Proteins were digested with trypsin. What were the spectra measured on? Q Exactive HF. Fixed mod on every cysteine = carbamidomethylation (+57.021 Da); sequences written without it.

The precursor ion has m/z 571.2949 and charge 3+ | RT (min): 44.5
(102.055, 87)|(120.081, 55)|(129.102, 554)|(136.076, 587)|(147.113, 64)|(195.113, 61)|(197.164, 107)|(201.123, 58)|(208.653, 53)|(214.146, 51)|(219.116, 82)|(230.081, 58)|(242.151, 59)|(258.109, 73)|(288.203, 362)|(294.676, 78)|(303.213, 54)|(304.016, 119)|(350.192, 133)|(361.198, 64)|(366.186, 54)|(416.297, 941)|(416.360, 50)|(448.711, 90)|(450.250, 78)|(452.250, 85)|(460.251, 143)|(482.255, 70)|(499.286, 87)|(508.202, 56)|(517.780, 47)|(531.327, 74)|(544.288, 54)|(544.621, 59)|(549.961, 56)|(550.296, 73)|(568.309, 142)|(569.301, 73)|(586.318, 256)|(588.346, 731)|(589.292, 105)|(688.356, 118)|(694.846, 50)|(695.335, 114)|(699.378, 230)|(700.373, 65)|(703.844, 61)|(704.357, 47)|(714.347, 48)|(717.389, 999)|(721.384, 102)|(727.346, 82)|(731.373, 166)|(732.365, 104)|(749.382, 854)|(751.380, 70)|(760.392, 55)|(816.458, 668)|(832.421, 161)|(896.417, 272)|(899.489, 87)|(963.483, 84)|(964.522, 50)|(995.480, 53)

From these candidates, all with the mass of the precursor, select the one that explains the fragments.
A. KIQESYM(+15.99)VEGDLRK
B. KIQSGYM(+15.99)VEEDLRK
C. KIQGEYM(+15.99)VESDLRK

A, which is KIQESYM(+15.99)VEGDLRK.

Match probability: 99%
Peak labels: 147.11 = y1; 303.21 = y2; 416.30 = y3; 208.65 = y3^2; 531.33 = y4; 588.35 = y5; 294.68 = y5^2; 717.39 = y6; 816.46 = y7; 963.48 = y8; 482.26 = y8^2; 499.29 = b4; 586.32 = b5; 749.38 = b6; 896.42 = b7; 448.71 = b7^2; 995.48 = b8; 129.10 = y1-H2O; 699.38 = y6-H2O; 350.19 = y6-H2O^2; 899.49 = y8-CH4SO; 450.25 = y8-CH4SO^2; 568.31 = b5-H2O; 731.37 = b6-H2O; 366.19 = b6-H2O^2; 832.42 = b7-CH4SO; 721.38 = a6; 549.96 = parent-CH4SO^3; 242.15 = internal-IQ; 258.11 = internal-QE; 508.20 = internal-QESY; 102.06 = Imm-E; 136.08 = Imm-Y; 550.30 = parent-CH4SO^3 isotope